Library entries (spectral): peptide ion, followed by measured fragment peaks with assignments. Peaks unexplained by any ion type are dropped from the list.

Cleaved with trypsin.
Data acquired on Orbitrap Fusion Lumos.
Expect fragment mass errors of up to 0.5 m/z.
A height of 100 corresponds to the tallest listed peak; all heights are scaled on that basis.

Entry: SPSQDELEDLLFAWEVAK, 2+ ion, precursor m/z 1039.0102
157.22, 13 "a2"
185.17, 12 "b2"
218.26, 12 "y2"
317.31, 18 "y3"
400.25, 11 "b4"
428.30, 24 "y4-18"
446.34, 27 "y4"
515.30, 26 "b5"
626.33, 17 "b6-18"
632.46, 47 "y5"
644.33, 25 "b6"
703.48, 56 "y6"
729.40, 12 "a7"
757.43, 14 "b7"
850.56, 69 "y7"
886.44, 13 "b8"
963.63, 46 "y8"
995.78, 15 "y17(2+)"
1001.48, 28 "b9"
1076.70, 38 "y9"
1096.54, 15 "b10-18"
1114.57, 28 "b10"
1191.70, 69 "y10"
1209.63, 14 "b11-18"
1227.62, 25 "b11"
1320.78, 100 "y11"
1433.82, 70 "y12"
1445.73, 18 "b13"
1544.85, 11 "y13-18"
1562.87, 41 "y13"
1677.88, 67 "y14"
1788.91, 12 "y15-17"
1805.91, 12 "y15"
1892.97, 33 "y16"
Est. probability: 99%

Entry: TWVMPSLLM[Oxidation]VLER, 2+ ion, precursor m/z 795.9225
260.14, 18 "a2"
270.09, 5 "b2-18"
288.10, 47 "b2"
387.19, 27 "b3"
518.29, 6 "b4"
537.41, 14 "y9(2+)"
587.21, 5 "a5"
663.33, 6 "y5"
776.52, 8 "y6"
889.60, 10 "y7"
959.58, 7 "y8-17"
976.53, 8 "y8"
1055.63, 11 "y9-18"
1057.73, 5 "b9-18"
1073.64, 100 "y9"
1204.72, 38 "y10"
1303.81, 29 "y11"
Est. probability: 99%

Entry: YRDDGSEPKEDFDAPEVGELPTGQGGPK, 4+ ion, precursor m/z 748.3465
227.18, 5 "y2-17"
244.23, 4 "y2"
371.43, 20 "y8(2+)"
543.37, 8 "y6"
550.37, 5 "b4"
644.41, 11 "y7"
694.31, 4 "b6"
713.38, 15 "b19(3+)"
741.50, 100 "y8"
742.40, 6 "y8 isotope"
778.06, 16 "b13(2+)"
804.55, 12 "b14-18(2+)"
813.55, 47 "b14(2+)"
823.38, 30 "b7"
854.50, 12 "y9"
917.55, 6 "b16-18(2+)"
926.67, 62 "b16(2+)"
976.22, 11 "b17(2+)"
983.57, 7 "y10"
1004.71, 14 "b18(2+)"
1040.60, 19 "y11"
1069.23, 37 "b19(2+)"
1125.70, 5 "b20(2+)"
1139.64, 5 "y12"
1554.66, 7 "b13"
1625.72, 9 "b14"
Est. probability: 99%

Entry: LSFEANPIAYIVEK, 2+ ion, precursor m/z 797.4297
330.48, 10 "b3-18"
348.55, 12 "b3"
375.45, 9 "y3"
467.23, 8 "y8(2+)"
477.42, 6 "b4"
488.51, 11 "y4"
530.44, 7 "b5-18"
645.49, 6 "b6-17"
651.56, 14 "y5"
662.42, 4 "b6"
722.53, 20 "y6"
759.53, 5 "b7"
835.61, 7 "y7"
872.60, 6 "b8"
932.64, 100 "y8"
1046.68, 37 "y9"
1117.70, 37 "y10"
1246.70, 20 "y11"
1393.79, 9 "y12"
1480.79, 6 "y13"
Est. probability: 99%

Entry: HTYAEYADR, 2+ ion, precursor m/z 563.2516
175.08, 6 "y1"
211.19, 2 "a2"
239.15, 14 "b2"
402.22, 2 "b3"
507.34, 2 "y4-17"
524.17, 9 "y4"
554.48, 100 "prec-18(2+)"
584.35, 2 "b5-18"
602.33, 2 "b5"
653.35, 6 "y5"
724.38, 17 "y6"
747.42, 3 "b6-18"
887.42, 69 "y7"
933.37, 5 "b8-18"
951.42, 5 "b8"
970.51, 5 "y8-18"
988.48, 54 "y8"
Est. probability: 99%

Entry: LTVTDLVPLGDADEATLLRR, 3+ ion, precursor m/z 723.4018
197.14, 4 "b2-18"
215.14, 4 "b2"
296.22, 4 "b3-18"
512.26, 5 "b5-18"
522.96, 11 "y9(2+)"
530.38, 4 "b5"
625.43, 5 "b6-18"
705.35, 10 "y13-18(2+) or y13-17(2+)"
714.13, 100 "y13(2+)"
763.70, 35 "y14(2+)"
820.19, 35 "y15(2+)"
858.58, 6 "y7"
877.73, 32 "y16(2+)"
928.23, 71 "y17(2+)"
968.76, 5 "y18-18(2+)"
977.79, 42 "y18(2+)"
1027.89, 9 "y19(2+)"
1044.65, 4 "y9"
1409.81, 4 "y13-17"
1426.83, 5 "y13"
Est. probability: 99%